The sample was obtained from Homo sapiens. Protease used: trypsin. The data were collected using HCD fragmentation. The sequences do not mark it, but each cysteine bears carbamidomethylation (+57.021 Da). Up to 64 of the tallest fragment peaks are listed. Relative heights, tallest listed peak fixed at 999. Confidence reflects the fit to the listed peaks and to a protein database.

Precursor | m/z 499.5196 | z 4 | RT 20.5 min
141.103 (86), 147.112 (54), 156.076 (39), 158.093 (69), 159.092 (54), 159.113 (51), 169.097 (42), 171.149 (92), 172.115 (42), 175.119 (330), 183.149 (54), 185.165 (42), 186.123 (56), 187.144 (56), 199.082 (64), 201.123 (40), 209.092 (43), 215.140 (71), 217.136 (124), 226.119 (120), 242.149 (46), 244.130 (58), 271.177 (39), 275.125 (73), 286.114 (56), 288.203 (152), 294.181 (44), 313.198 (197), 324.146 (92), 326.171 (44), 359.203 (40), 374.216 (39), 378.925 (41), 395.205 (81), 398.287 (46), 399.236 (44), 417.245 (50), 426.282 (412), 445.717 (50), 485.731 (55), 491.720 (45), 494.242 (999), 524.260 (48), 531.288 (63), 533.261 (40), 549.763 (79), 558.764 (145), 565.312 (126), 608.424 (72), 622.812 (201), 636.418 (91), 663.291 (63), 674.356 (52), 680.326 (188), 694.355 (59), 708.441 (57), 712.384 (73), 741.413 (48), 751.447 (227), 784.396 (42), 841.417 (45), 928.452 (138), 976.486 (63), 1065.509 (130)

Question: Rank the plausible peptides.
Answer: [Carbamyl]-LRLPLDKEPARECAQR (confident, 99%)

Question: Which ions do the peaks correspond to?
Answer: {"141.103": "PA-28 internal", "158.093": "y1-17", "169.097": "PA internal", "175.119": "y1", "244.130": "DK internal", "313.198": "b2", "326.171": "PLD internal", "374.216": "y3", "398.287": "a3", "426.282": "b3", "445.717": "y7^2", "485.731": "y8-17^2", "494.242": "y8^2", "549.763": "y9-18^2", "558.764": "y9^2", "608.424": "a5", "622.812": "y10^2", "636.418": "b5", "663.291": "y5", "680.326": "y11^2", "751.447": "b6"}

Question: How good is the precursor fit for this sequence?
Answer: Calculation gives m/z 499.5193, hence an error of +0.7 ppm.